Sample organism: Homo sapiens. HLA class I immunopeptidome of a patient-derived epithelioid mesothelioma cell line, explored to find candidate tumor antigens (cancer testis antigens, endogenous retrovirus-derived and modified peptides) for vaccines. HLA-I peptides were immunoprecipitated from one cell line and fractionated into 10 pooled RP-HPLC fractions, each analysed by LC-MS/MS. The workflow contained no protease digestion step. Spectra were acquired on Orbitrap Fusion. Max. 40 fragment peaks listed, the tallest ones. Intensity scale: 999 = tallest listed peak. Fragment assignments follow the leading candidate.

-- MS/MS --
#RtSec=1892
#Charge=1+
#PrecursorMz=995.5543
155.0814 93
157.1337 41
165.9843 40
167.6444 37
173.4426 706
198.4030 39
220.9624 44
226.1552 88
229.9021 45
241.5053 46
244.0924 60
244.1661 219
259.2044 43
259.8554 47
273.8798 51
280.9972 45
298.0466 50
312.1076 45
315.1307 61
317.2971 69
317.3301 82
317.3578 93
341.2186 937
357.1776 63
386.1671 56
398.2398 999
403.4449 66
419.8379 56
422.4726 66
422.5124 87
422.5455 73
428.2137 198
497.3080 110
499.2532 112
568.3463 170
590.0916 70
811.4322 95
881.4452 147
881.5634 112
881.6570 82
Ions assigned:
155.0814: GP internal
157.1337: a2
226.1552: y2-H2O
244.0924: QD internal
244.1661: y2
315.1307: QDA internal
341.2186: y3
357.1776: IQD internal
398.2398: y4
428.2137: b4
497.3080: y5
499.2532: b5
568.3463: y6
811.4322: y8
Best match: AIQDAVGPPK (secure)
Molecular formula: C44H74N12O14
Monoisotopic mass: 994.5447 Da
Backbone bonds with an ion: 6 of 9
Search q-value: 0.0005
Protein: E3 ubiquitin-protein ligase CBL-B (CBLB, Q13191)
Protein positions: 28-37
Taxon: Homo sapiens
Observed mass: 994.547 Da
Residues whose order the peaks leave open: A1-I2, Q3-D4, P9-K10